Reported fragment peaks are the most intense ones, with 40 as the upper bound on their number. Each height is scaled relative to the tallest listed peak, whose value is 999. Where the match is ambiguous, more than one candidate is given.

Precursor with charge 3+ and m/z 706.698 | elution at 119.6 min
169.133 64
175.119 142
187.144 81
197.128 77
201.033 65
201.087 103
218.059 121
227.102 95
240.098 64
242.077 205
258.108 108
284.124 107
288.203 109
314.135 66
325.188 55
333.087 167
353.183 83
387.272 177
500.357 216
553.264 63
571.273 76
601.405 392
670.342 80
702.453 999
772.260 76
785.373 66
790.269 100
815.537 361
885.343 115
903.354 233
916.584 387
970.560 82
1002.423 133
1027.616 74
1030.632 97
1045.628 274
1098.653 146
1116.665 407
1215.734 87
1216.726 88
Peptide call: GC[Carbamidomethyl]DPESGSLVAETLTTLVLR (confident, 99%)
Intensity explained: 78%; Bonds covered: 14 of 19; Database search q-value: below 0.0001; From protein: 3-hydroxyacyl-thioester dehydratase Y (htdY, I6YBZ8); Residues: 123-142; Residues whose order the peaks leave open: G1-C2, P4-S8
Peaks accounted for: [(175.119, "y1+"), (201.087, "AE internal"), (218.059, "b2+"), (227.102, "PE internal"), (288.203, "y2+"), (314.135, "PES internal"), (333.087, "b3+"), (387.272, "y3+"), (500.357, "y4+"), (571.273, "PESGSL internal"), (601.405, "y5+"), (702.453, "y6+"), (772.260, "b8-H2O+"), (790.269, "b8+"), (815.537, "y7+"), (885.343, "b9-H2O+"), (903.354, "b9+"), (916.584, "y8+"), (1002.423, "b10+"), (1027.616, "y9-H2O+"), (1045.628, "y9+"), (1098.653, "y10-H2O+"), (1116.665, "y10+"), (1215.734, "y11+")]

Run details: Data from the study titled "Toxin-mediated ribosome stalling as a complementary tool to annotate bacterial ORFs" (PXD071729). Source organism: Mycobacterium tuberculosis H37Rv. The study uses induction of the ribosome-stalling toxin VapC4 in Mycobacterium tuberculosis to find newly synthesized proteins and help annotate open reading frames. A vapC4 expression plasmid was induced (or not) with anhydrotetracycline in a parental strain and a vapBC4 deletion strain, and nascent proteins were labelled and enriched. Protein cleavage by trypsin. MS used: Orbitrap Eclipse.